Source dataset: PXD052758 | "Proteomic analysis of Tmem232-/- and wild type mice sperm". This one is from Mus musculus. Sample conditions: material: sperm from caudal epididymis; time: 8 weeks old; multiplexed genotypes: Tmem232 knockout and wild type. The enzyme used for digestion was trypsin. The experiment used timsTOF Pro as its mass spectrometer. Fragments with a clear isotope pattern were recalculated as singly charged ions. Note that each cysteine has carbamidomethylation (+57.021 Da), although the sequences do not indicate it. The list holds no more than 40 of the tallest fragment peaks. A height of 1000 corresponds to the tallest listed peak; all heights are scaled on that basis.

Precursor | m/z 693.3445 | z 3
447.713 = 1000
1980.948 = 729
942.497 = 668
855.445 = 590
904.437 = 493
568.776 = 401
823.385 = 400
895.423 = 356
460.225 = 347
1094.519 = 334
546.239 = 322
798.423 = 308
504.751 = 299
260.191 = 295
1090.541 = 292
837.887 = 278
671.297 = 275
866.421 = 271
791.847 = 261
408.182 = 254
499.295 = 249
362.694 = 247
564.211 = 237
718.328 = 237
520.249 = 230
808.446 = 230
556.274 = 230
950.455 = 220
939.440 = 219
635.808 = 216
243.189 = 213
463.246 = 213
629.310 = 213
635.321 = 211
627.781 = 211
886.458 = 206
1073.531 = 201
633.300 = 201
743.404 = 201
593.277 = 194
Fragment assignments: 798.423 y7; 855.445 y8 +G; 942.497 y9 +S; 939.440 y17 2+; 823.385 b7; 447.713 b8 2+ +A; 568.776 b10 2+ +LE; 791.847 b15 2+; 362.694 y6-NH3 2+; 895.423 y16-NH3 2+
Best match: VTANHYHALESGGNMVHLK
Certainty: 90%
Molecular formula: C90H140N28O27S
Theoretical neutral mass: 2077.0163 Da
Error: -2.2 ppm
Share of listed intensity explained: 35%
Bonds covered: 7 of 18
Taxon: Mus musculus
Neutral mass: 2077.012 Da